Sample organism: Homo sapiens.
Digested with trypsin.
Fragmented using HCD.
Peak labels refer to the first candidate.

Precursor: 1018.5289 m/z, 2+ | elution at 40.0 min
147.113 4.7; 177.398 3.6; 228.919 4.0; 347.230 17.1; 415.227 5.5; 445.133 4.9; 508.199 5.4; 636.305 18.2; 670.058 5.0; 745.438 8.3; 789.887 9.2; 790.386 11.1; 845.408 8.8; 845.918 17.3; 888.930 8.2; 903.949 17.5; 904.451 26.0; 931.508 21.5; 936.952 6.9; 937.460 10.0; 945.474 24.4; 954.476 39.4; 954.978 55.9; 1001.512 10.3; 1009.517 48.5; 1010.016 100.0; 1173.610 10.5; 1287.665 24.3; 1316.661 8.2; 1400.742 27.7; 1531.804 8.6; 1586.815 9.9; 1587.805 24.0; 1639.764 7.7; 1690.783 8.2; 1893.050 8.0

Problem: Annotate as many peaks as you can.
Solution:
ion	m/z
y1 +K	147.113
y3 +SL	347.230
y8	931.508
y11 +GNA	1173.610
y12 +N	1287.665
y13 +L	1400.742
y15 +GE	1586.815
y17++ +GY	903.949
y18++ +T	954.476
b6	636.305
b16++	845.408
b17++ +S	888.930
b18++ +L	945.474
b18-NH3++	936.952
precursor-H2O++	1009.517
precursor-NH3++	1010.016
y17++ isotope	904.451
b18-NH3++ isotope	937.460
y18++ isotope	954.978

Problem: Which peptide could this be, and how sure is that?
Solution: KTGYGELNGNAGEREISLK (99%)

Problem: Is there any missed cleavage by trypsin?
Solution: Yes, 2; the enzyme did not cut after K1 and R14.

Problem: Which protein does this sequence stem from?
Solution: FMR1-interacting protein NUFIP2 (NUFIP2, Q7Z417), residues 91 to 109.